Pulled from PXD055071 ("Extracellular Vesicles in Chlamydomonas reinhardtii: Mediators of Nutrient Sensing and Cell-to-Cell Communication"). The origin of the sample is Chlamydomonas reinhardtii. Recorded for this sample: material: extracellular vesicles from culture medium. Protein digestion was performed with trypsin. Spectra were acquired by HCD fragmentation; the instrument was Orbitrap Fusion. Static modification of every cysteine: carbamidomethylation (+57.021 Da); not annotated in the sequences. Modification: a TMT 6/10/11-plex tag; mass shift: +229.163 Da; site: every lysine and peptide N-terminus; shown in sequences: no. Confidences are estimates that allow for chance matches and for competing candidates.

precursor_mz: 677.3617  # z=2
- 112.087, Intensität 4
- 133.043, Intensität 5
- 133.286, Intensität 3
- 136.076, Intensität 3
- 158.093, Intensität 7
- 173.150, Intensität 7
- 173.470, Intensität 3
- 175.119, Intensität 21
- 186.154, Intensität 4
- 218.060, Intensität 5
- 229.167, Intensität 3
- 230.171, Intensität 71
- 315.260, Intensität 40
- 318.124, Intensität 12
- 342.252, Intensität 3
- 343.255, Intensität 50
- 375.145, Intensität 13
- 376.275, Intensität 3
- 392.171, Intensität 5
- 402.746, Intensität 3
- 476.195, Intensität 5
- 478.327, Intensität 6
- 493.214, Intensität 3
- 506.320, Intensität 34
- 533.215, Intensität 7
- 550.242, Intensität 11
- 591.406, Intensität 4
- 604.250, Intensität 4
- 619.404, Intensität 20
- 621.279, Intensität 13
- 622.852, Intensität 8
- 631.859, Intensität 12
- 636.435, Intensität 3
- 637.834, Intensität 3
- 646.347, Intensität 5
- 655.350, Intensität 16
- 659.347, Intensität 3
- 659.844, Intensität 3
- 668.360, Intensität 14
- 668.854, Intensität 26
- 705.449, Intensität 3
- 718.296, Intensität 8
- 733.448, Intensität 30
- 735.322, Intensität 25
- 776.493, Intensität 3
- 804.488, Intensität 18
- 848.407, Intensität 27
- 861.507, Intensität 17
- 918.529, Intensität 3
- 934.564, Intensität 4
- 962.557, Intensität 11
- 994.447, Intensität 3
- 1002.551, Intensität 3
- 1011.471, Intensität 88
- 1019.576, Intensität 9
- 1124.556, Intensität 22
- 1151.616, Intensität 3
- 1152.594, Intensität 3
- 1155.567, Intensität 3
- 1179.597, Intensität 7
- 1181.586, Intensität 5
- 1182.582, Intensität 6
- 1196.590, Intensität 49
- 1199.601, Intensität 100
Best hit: IYLNAGTGCR
Confidence: 99%
PTMs: only the fixed ones; Molecular formula: C55[13C]4H97N16[15N]O17S; Precursor error: +1.1 ppm; Matched intensity: 70%; Cleavages seen: 9 of 9; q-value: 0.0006; Measured neutral mass: 1352.709 Da
Labelled peaks: 112.09 [R-NH3 immonium]; 133.04 [C(cam) immonium]; 136.08 [Y immonium]; 158.09 [y1-NH3]; 175.12 [y1]; 218.06 [int(GC)]; 230.17 [tag ion]; 315.26 [a1]; 318.12 [y2-NH3]; 343.26 [b1]; 375.15 [y3-NH3]; 392.17 [y3]; 476.20 [y4-NH3]; 478.33 [a2]; 506.32 [b2]; 533.22 [y5-NH3]; 550.24 [y5]; 591.41 [a3]; 604.25 [y6-NH3]; 619.40 [b3]; 621.28 [y6]; 668.36 [prec-H2O++]; 668.85 [prec-NH3++]; 705.45 [a4]; 718.30 [y7-NH3]; 733.45 [b4]; 735.32 [y7]; 776.49 [a5]; 804.49 [b5]; 848.41 [y8]; 861.51 [b6]; 934.56 [a7]; 962.56 [b7]; 994.45 [y9-NH3]; 1002.55 [b8-NH3]; 1011.47 [y9]; 1019.58 [b8]; 1151.62 [a9]; 1179.60 [b9]